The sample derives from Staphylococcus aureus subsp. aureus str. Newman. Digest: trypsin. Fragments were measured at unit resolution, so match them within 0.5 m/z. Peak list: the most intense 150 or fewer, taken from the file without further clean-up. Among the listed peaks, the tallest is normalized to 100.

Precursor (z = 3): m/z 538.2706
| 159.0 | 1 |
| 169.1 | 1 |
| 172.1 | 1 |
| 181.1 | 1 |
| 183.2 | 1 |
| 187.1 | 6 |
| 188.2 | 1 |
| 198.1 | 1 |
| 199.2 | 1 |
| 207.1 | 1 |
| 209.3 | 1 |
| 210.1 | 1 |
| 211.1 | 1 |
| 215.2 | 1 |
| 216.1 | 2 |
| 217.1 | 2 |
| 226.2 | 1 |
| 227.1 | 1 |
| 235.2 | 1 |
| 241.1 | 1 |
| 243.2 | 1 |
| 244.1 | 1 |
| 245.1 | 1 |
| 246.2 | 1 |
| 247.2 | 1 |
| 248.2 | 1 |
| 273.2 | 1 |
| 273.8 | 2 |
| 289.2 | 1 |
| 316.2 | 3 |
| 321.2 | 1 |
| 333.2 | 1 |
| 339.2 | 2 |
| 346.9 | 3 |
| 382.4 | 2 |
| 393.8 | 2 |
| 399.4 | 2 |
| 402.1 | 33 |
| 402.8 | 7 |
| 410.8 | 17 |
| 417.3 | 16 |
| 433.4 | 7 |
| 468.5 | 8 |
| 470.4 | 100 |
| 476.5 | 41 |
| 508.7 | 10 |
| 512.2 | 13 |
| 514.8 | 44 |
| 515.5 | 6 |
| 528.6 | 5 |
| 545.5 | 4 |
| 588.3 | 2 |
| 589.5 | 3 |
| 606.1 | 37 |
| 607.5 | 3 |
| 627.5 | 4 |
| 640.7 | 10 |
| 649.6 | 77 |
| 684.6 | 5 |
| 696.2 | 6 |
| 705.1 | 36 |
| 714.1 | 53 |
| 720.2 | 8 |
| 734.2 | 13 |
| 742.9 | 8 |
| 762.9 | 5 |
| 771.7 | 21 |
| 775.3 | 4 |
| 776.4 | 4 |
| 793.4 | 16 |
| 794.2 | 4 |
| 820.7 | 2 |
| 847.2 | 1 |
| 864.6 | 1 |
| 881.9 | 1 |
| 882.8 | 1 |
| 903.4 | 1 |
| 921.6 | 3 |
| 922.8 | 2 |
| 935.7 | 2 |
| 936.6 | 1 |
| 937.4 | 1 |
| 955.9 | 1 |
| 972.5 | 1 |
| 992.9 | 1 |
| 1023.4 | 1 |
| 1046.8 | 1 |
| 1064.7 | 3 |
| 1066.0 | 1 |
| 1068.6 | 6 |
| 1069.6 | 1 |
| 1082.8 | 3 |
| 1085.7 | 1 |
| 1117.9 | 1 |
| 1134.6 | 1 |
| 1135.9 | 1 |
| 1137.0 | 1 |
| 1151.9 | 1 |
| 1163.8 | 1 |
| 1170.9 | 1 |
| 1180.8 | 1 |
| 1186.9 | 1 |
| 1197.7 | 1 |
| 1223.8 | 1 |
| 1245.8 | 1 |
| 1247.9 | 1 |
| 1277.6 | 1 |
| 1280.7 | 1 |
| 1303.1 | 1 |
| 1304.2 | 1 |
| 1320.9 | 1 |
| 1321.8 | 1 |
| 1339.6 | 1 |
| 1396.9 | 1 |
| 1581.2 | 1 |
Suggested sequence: ADESKFDQFKGNVK
Confidence: 99%
PTMs: none; Theoretical neutral mass: 1611.7893 Da; Precursor mass error: +0.4 ppm; Intensity explained: 63%; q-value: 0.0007; Residues whose order the peaks leave open: K5-F6
Matched peaks:
- y11^2, 649.6
- y12^2, 714.1
- y13^3, 514.8
- y12^3, 476.5
- y10^2, 606.1
- y12-H2O^2, 705.1
- y13^2, 771.7
- y7^2, 410.8
- y4, 417.3
- b7, 793.4
- b13^2, 734.2
- y13-H2O^3, 508.7
- y11-H2O^2 or y11-NH3^2, 640.7
- y8^2, 468.5
- y11^3, 433.4
- b9, 1068.6
- b2, 187.1
- b12^2, 684.6
- b7-NH3, 776.4
- y5, 545.5
- b7-H2O, 775.3
- b7+i, 794.2
- b11^2, 627.5
- b3, 316.2
- y6^2, 346.9
- y9-H2O, 1064.7
- b8, 921.6
- b9+i, 1069.6